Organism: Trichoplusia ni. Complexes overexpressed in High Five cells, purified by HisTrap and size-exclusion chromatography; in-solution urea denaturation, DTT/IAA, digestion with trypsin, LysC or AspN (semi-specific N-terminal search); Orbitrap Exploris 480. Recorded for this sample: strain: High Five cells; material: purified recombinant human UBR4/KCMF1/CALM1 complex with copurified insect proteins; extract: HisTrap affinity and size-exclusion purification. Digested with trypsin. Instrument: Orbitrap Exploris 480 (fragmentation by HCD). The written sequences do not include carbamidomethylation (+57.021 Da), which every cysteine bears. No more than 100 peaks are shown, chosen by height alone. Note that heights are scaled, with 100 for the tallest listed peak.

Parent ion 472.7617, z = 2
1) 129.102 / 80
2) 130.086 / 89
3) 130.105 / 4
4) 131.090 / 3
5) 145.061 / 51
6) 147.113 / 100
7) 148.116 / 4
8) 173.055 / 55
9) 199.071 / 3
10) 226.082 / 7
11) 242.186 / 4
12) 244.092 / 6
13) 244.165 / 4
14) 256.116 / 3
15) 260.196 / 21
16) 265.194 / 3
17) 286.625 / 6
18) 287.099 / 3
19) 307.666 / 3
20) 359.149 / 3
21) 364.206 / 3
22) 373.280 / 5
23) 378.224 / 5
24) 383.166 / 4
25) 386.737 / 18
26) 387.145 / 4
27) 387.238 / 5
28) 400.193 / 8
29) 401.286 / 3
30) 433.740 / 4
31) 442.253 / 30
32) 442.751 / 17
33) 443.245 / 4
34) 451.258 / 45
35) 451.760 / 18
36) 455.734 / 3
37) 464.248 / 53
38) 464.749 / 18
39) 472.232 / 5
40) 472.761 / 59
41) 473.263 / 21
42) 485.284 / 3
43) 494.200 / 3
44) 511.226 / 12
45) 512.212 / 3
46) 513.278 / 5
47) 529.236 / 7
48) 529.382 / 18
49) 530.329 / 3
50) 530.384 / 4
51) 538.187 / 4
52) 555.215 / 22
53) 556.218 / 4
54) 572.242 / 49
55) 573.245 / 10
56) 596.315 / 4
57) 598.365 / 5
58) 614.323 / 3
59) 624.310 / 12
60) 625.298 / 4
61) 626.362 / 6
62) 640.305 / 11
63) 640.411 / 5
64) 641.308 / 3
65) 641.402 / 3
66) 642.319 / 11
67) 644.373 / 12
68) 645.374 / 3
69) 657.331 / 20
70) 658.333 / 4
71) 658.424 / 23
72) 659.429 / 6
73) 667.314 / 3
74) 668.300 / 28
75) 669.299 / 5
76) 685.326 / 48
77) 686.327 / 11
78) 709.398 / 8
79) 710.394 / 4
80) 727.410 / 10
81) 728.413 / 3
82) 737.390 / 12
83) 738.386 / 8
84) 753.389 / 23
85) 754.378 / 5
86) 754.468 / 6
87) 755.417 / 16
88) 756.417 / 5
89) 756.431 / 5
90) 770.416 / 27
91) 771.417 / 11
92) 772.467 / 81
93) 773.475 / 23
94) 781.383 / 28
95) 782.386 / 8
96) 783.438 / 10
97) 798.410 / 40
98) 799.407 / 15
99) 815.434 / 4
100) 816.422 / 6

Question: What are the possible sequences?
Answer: (carb)-ENERLLK
Chance of being right: 90%

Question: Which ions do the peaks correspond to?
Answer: 147.113 = y1, 260.196 = y2, 373.280 = y3, 529.382 = y4, 265.194 = y4²⁺, 658.424 = y5, 772.467 = y6, 386.737 = y6²⁺, 173.055 = b1, 287.099 = b2, 572.242 = b4, 286.625 = b4²⁺, 685.326 = b5, 798.410 = b6, 129.102 = y1-H2O, 130.086 = y1-NH3, 242.186 = y2-H2O, 640.411 = y5-H2O, 641.402 = y5-NH3, 378.224 = y6-NH3²⁺, 555.215 = b4-NH3, 667.314 = b5-H2O, 668.300 = b5-NH3, 781.383 = b6-NH3, 145.061 = a1, 657.331 = a5, 770.416 = a6, 464.248 = parent-NH3²⁺, 472.761 = parent²⁺, 226.082 = internal NE-H2O, 244.092 = internal NE, 400.193 = internal NER, 513.278 = internal NERL, 130.105 = y1-H2O isotope, 131.090 = y1-NH3 isotope, 148.116 = y1 isotope, 387.238 = y6²⁺ isotope, 464.749 = parent-NH3²⁺ isotope, 473.263 = parent²⁺ isotope, 530.384 = y4 isotope, 556.218 = b4-NH3 isotope, 573.245 = b4 isotope, 658.333 = a5 isotope, 659.429 = y5 isotope, 669.299 = b5-NH3 isotope, 686.327 = b5 isotope, 771.417 = a6 isotope, 773.475 = y6 isotope, 782.386 = b6-NH3 isotope, 799.407 = b6 isotope

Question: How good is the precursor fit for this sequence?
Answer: Computed m/z 472.7616, giving +0.2 ppm error.